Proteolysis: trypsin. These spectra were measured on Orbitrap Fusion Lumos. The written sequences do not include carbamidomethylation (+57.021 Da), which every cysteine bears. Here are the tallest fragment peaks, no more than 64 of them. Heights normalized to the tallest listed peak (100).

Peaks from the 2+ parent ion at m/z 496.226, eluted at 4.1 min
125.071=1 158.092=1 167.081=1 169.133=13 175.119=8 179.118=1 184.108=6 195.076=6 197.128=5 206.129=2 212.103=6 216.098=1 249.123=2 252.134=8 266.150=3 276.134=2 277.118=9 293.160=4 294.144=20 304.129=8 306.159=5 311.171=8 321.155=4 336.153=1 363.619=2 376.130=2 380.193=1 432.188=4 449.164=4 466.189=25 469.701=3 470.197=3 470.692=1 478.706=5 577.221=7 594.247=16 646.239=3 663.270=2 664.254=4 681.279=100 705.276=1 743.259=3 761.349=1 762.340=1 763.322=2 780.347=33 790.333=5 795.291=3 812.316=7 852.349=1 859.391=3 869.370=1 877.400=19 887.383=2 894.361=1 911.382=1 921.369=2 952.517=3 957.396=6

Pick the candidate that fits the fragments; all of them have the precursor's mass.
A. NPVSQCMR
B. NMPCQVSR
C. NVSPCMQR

NPVSQCMR, choice A. Series b and y, matched ions: 9 for A, 2 for B and 3 for C.

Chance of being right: 99%
Identified fragments: 158.092 [y(1)-NH3], 169.133 [internal PV-CO], 175.119 [y(1)], 184.108 [a(2)], 195.076 [b(2)-NH3], 197.128 [internal PV], 212.103 [b(2)], 216.098 [internal SQ], 293.160 [b(3)-H2O], 294.144 [b(3)-NH3], 306.159 [y(2)], 311.171 [b(3)], 376.130 [internal SQC], 380.193 [b(4)-H2O], 449.164 [y(3)-NH3], 466.189 [y(3)], 577.221 [y(4)-NH3], 594.247 [y(4)], 663.270 [y(5)-H2O], 664.254 [y(5)-NH3], 681.279 [y(5)], 762.340 [y(6)-H2O], 763.322 [y(6)-NH3], 780.347 [y(6)], 859.391 [y(7)-H2O], 877.400 [y(7)]